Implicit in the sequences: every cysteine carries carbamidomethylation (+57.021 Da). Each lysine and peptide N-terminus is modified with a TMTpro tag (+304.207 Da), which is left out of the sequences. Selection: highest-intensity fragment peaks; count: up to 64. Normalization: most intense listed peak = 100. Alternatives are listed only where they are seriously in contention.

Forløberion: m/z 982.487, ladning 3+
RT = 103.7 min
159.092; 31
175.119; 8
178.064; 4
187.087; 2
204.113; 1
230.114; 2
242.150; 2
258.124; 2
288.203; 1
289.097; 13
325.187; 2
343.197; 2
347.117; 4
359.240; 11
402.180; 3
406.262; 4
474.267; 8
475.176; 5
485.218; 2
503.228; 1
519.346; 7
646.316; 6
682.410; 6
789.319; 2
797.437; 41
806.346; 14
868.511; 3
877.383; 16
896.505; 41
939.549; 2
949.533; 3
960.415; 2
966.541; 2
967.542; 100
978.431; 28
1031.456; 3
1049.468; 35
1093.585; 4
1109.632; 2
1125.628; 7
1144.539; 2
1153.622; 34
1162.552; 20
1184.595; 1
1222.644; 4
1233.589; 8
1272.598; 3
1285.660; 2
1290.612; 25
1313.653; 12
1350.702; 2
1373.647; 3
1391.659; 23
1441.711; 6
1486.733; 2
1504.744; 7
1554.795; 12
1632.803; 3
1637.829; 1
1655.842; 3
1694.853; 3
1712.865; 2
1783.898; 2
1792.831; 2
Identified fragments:
* 175.119 = y1 +R
* 288.203 = y2 +I
* 359.240 = y3 +A
* 474.267 = y4 +D
* 646.316 = y6 +GD
* 806.346 = y7 +C
* 877.383 = y8 +A
* 978.431 = y9 +T
* 1049.468 = y10 +A
* 1162.552 = y11 +L
* 1233.589 = y12 +A
* 1290.612 = y13 +G
* 1391.659 = y14 +T
* 1504.744 = y15 +L
* 1632.803 = y16 +Q
* 1792.831 = y17 +C
* 406.262 = b1 +T
* 519.346 = b2 +I
* 682.410 = b3 +Y
* 797.437 = b4 +D
* 896.505 = b5 +V
* 967.542 = b6 +A
* 1153.622 = b7 +W
* 1313.653 = b8 +C
* 1441.711 = b9 +Q
* 1554.795 = b10 +L
* 1655.842 = b11 +T
* 1712.865 = b12 +G
* 1783.898 = b13 +A
* 789.319 = y7-NH3
* 960.415 = y9-H2O
* 1031.456 = y10-H2O
* 1144.539 = y11-H2O
* 1272.598 = y13-H2O
* 1373.647 = y14-H2O
* 1486.733 = y15-H2O
* 949.533 = b6-H2O
* 1637.829 = b11-H2O
* 1694.853 = b12-H2O
* 868.511 = a5
* 939.549 = a6
* 1125.628 = a7
* 1285.660 = a8
* 230.114 = int. TGA
* 242.150 = int. QL
* 258.124 = int. AW
* 289.097 = int. CQ
* 325.187 = int. QLT-H2O
* 343.197 = int. QLT
* 347.117 = int. WC
* 402.180 = int. CQL
* 475.176 = int. WCQ
* 503.228 = int. CQLT
* 159.092 = imm. W
Likeliest peptide: TIYDVAWCQLTGALATACGDDAIR
ID confidence: 0.99
Chemical formula: C121[13C]7H202N32[15N]2O41S2; Theoretical neutral mass: 2944.4384 Da; Explained intensity: 96%; Organism: Rattus norvegicus; Measured neutral mass: 2944.439 Da; Stretches of unproven order: G19-D20

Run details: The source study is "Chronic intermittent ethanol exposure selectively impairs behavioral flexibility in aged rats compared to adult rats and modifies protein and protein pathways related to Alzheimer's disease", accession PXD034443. Sample source (organism): Rattus norvegicus. Experimental condition: material: hippocampus; time: young adult (8 weeks old at start); tmt mix: ethanol gavage and water gavage rats; fraction: 11. The enzyme used for digestion was trypsin. The data come from Q Exactive HF.